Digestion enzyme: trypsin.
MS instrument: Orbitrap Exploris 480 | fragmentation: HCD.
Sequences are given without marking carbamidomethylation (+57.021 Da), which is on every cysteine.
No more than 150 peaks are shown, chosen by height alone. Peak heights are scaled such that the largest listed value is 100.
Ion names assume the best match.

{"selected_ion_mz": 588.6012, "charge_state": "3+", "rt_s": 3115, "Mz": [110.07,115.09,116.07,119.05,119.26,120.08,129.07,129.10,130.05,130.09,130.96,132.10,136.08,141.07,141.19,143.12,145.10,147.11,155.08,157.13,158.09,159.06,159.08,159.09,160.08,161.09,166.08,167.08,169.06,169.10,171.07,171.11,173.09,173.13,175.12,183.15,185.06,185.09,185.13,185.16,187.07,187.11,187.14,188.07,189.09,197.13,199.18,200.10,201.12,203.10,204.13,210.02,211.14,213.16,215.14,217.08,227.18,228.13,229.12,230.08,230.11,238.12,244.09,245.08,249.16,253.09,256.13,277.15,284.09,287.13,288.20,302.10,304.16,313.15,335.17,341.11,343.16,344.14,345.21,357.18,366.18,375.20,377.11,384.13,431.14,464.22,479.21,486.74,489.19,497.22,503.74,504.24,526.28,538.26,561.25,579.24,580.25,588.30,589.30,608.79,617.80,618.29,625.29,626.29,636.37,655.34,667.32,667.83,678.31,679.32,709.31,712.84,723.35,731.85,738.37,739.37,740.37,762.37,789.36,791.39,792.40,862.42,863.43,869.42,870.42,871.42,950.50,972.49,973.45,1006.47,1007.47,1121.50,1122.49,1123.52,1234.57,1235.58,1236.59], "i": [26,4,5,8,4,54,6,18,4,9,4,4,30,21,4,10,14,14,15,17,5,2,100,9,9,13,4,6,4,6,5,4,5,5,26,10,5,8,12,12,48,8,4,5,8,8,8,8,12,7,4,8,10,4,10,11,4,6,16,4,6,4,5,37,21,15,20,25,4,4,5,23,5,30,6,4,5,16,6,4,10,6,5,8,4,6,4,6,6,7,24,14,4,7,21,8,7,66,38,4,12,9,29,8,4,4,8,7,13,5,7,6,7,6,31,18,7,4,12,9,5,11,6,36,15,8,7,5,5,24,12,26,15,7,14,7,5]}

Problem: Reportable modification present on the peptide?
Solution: No modifications to list.

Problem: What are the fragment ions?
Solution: 110.07 -> imm. H | 136.08 -> imm. Y | 158.09 -> y1-NH3 | 159.08 -> a2 | 160.08 -> a2 isotope | 169.06 -> b2-H2O | 173.13 -> LS-CO internal | 175.12 -> y1 | 187.07 -> b2 | 188.07 -> b2 isotope | 201.12 -> LS internal | 217.08 -> DE-CO internal | 229.12 -> EV internal | 245.08 -> DE internal | 253.09 -> DH internal | 284.09 -> b3-H2O | 287.13 -> y2-NH3 | 302.10 -> b3 | 304.16 -> y2 | 313.15 -> y5++ | 344.14 -> DEV internal | 366.18 -> IDH internal | 375.20 -> y3 | 384.13 -> DHM internal | 431.14 -> b4 | 497.22 -> IDHM internal | 503.74 -> y8++ | 504.24 -> y8++ isotope | 538.26 -> y4 | 561.25 -> y9++ | 608.79 -> y10-H2O++ | 617.80 -> y10++ | 618.29 -> y10++ isotope | 625.29 -> y5 | 626.29 -> y5 isotope | 667.32 -> y11++ | 667.83 -> y11++ isotope | 723.35 -> y12-NH3++ | 731.85 -> y12++ | 738.37 -> y6 | 739.37 -> y6 isotope | 740.37 -> y6 2nd isotope | 789.36 -> y13++ | 869.42 -> y7 | 870.42 -> y7 isotope | 1006.47 -> y8 | 1007.47 -> y8 isotope | 1121.50 -> y9 | 1122.49 -> y9 isotope | 1234.57 -> y10 | 1235.58 -> y10 isotope | 1236.59 -> y10 2nd isotope

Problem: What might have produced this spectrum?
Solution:
* DADEVIDHMLSYAER | 99%

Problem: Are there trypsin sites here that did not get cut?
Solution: None.